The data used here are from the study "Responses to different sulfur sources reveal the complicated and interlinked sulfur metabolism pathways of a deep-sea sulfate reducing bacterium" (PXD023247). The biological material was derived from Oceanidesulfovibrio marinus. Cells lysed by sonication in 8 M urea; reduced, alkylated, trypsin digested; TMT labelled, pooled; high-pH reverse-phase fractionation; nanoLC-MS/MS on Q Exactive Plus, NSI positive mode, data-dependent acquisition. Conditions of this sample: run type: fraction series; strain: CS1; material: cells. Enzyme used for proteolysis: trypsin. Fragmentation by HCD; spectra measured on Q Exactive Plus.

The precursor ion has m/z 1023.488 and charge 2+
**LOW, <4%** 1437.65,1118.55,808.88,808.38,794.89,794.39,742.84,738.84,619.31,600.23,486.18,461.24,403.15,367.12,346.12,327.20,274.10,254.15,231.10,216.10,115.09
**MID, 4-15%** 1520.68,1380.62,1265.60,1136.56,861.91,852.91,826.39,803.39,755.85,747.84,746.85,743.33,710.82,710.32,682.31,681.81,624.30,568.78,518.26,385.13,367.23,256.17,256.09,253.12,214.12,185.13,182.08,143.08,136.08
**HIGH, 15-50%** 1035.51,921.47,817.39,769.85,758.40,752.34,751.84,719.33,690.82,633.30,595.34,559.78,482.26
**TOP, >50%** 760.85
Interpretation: [TMT6plex]-HDIYYNTEDGTLAAAY
Confidence: 99%
Theoretical neutral mass: 2044.9581 Da
Explained intensity: 75%
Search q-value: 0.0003
Peptide ends: one end was not made by the enzyme
Fragment ions:
760.85	b11-H2O++
690.82	b9++
769.85	b11++
758.40	b4+
595.34	b3+
719.33	b10++
921.47	b5+
633.30	b8++
1035.51	b6+
817.39	b12-H2O++
482.26	b2+
624.30	b8-H2O++
253.12	y2+
182.08	y1+
682.31	b9-NH3++
143.08	internal AA
1265.60	b8+
1136.56	b7+
214.12	internal AAA
367.23	b1+
1380.62	b9+
681.81	b9-H2O++
256.17	internal LAA
185.13	internal LA
861.91	b13++
710.82	b10-NH3++
826.39	b12++
710.32	b10-H2O++
1520.68	b11-H2O+
256.09	internal DGT-H2O
136.08	Imm-Y
852.91	b13-H2O++
1118.55	b7-H2O+
327.20	internal LAAA
403.15	internal TEDG
216.10	internal NT
231.10	internal TE
274.10	internal DGT
1437.65	b10+
346.12	internal TED
115.09	internal AA-CO